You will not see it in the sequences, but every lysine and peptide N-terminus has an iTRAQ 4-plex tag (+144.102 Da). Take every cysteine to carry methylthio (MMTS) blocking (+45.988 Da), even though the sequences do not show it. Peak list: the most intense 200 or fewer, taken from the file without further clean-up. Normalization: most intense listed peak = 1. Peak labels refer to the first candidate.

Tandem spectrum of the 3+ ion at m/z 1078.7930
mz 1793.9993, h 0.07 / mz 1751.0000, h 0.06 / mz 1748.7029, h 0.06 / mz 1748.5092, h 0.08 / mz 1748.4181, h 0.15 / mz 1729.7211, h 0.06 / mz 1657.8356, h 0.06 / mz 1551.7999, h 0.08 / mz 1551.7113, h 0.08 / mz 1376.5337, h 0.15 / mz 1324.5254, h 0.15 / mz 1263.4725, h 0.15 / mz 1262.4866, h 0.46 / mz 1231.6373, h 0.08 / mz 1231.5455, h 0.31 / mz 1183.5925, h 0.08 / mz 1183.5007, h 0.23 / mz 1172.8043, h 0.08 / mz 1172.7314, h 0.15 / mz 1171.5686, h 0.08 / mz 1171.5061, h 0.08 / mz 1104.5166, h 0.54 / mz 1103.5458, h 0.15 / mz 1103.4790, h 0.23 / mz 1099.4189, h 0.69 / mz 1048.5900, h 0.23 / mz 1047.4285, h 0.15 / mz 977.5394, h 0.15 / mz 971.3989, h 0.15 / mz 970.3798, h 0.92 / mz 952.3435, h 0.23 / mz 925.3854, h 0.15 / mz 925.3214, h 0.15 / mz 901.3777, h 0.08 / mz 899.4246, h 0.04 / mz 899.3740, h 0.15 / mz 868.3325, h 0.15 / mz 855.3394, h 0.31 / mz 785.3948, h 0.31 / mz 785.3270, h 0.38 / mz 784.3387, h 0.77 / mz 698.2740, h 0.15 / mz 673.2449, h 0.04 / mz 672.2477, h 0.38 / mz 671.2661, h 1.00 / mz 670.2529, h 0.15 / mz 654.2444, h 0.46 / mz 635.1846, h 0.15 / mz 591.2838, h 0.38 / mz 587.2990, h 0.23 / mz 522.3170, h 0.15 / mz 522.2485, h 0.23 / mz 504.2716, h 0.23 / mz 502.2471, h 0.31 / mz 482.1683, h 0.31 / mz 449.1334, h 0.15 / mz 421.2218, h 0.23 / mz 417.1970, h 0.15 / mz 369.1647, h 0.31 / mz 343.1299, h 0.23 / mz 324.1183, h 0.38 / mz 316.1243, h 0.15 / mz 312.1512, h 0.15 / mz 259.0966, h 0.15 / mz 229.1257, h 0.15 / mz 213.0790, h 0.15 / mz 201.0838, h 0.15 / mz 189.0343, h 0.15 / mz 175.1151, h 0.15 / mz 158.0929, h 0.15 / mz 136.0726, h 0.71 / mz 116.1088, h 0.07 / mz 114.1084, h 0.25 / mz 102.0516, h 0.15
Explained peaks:
tag reporter: 114.1084
tag reporter: 116.1088
y1-NH3+: 158.0929
y2+: 324.1183
b2+: 421.2218
y5-NH3+: 654.2444
b4+: 671.2661
y6+: 784.3387
b6+: 855.3394
y7+: 899.3740
b7+: 970.3798
b8+: 1099.4189
y9+: 1103.4790
y10+: 1231.5455
b9+: 1262.4866
y15-NH3+: 1729.7211
Candidates, best first:
1) EFTCPSDEYILDAAEEQGFDLPYSCR 0.90
Theoretical neutral mass: 3233.3460 Da
Precursor mass error: +3.5 ppm
Share of listed intensity explained: 38%
Cleavages seen: 11 of 25
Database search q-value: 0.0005
Source protein: Ferredoxin (COLO4_11763, A0A1R3K3F4)
Protein positions: 63-88
Observed mass: 3233.357 Da
Order not fixed by the main ion series: E1-F2, T3-C4, P5-S6, I10-E16, G18-F19, L21-S24, C25-R26

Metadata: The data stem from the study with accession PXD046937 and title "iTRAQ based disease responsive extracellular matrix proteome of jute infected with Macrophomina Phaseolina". Origin (species): Corchorus olitorius. Sample conditions: run type: fraction series; material: seedling extracellular matrix; extract: CaCl2-extracted cell wall proteins; itraq mix: uninfected control (114), Macrophomina phaseolina infected 24 h (115), 48 h (116), 96 h (117); fraction: SCX fraction 3. Cleavage enzyme: trypsin. The experiment used TripleTOF 6600 as its mass spectrometer.